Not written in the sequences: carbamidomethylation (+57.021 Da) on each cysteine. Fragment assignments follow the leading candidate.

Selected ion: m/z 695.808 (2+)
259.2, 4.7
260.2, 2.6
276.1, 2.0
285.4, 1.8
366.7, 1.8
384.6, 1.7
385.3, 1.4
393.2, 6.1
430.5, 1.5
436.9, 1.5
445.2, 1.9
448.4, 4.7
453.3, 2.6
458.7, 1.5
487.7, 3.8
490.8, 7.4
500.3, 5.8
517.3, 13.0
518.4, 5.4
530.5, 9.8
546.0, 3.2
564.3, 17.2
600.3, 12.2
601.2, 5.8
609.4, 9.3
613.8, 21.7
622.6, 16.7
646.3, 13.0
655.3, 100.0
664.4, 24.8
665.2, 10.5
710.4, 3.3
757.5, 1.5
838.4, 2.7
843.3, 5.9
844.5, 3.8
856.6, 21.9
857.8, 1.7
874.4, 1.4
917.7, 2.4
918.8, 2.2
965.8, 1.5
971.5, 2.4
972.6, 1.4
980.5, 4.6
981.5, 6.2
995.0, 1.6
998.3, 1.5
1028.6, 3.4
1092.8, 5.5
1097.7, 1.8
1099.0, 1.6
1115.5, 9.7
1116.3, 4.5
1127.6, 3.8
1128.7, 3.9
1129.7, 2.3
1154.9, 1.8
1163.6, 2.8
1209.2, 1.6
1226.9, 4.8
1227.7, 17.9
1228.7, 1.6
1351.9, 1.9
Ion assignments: y3 +FVK 393.2, y4 +H 530.5, y6 +YY 856.6, y7 +D 971.5, y8 +G 1028.6, y9 +S 1115.5, b2 +QM[Oxidation] 276.1, y6-H2O 838.4, b2-NH3 259.2, b5-H2O 517.3, b7-H2O 843.3, b8-H2O 980.5, b8-NH3 981.5, b9-H2O 1127.6, b9-NH3 1128.7, b9-H2O^2 564.3, b10-NH3 1227.7, b10-H2O^2 613.8, y7 isotope 972.6, b9-NH3 isotope 1129.7, b10-NH3 isotope 1228.7
Leading candidate: QM[Oxidation]SGDYYHFVK (confidence 99%)
Formula: C63H87N15O19S | Monoisotopic mass: 1389.6023 Da | Explained intensity: 36% | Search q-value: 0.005 | Protein: Phosphoserine phosphatase RsbU (rsbU, P40399) | Position in protein: 133-143 | Taxon: Bacillus subtilis | Stretches of unproven order: Q1-M2, F9-K11

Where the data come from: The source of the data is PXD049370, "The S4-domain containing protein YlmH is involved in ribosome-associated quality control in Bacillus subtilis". Source species: Bacillus subtilis subsp. subtilis str. 168. Recorded for this sample: strain: 168; material: cells; medium: LB; extract: anti-FLAG affinity pull-down, in-gel tryptic digest. Digestion enzyme: trypsin. Instrument: Q Exactive Plus. Fragments were measured at unit resolution, so match them within 0.5 m/z.